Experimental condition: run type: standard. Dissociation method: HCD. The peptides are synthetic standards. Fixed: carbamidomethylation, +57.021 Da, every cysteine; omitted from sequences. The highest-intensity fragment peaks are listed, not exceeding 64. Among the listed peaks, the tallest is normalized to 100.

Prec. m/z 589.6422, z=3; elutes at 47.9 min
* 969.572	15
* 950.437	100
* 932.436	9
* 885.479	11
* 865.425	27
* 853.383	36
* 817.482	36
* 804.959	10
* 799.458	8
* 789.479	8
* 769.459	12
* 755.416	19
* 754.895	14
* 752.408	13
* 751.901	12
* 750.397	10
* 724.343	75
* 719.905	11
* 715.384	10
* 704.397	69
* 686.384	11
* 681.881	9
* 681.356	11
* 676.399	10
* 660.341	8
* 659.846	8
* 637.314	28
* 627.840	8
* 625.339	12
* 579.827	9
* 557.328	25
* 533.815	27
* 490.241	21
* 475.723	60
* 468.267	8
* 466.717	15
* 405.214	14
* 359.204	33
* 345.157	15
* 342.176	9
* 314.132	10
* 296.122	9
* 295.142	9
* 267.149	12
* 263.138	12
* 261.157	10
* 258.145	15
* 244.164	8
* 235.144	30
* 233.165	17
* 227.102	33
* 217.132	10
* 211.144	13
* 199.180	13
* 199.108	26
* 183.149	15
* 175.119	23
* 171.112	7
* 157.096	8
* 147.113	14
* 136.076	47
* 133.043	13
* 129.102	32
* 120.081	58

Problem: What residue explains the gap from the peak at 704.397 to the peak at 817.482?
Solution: gap=113.085; residue=leucine or isoleucine (L/I); residue mass=113.084

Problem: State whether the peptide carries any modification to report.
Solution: No.

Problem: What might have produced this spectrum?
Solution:
#1 KESVIFIPESFMPSR (firm, 99%)

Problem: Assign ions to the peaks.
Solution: 950.437 = y8 | 724.343 = y6 | 704.397 = b6 | 475.723 = y8^2 | 120.081 = F immonium | 817.482 = b7 | 853.383 = y7 | 359.204 = y3 | 227.102 = int. PE | 637.314 = y5 | 199.108 = int. PE-28 | 557.328 = b5 | 175.119 = y1 | 490.241 = y4 | 233.165 = int. IF-28 | 258.145 = b2 | 466.717 = y8-18^2 | 183.149 = int. IP-28 | 211.144 = int. IP | 686.384 = b6-18 | 261.157 = int. IF | 314.132 = int. PES | 676.399 = a6 | 932.436 = y8-18 | 342.176 = y3-17 | 296.122 = int. PES-18

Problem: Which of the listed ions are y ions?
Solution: y1, y3, y4, y5, y6, y7 and y8.

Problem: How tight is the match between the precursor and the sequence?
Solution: m/z calculated: 589.6430. Resulting error: -1.4 ppm.

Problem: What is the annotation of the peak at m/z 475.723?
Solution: That peak, m/z 475.723, is y8^2: the last 8 residues (PESFMPSR), charge 2+.

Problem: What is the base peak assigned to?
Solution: The annotation at m/z 950.437 is y8, which stands for the last 8 residues (PESFMPSR), charge 1+.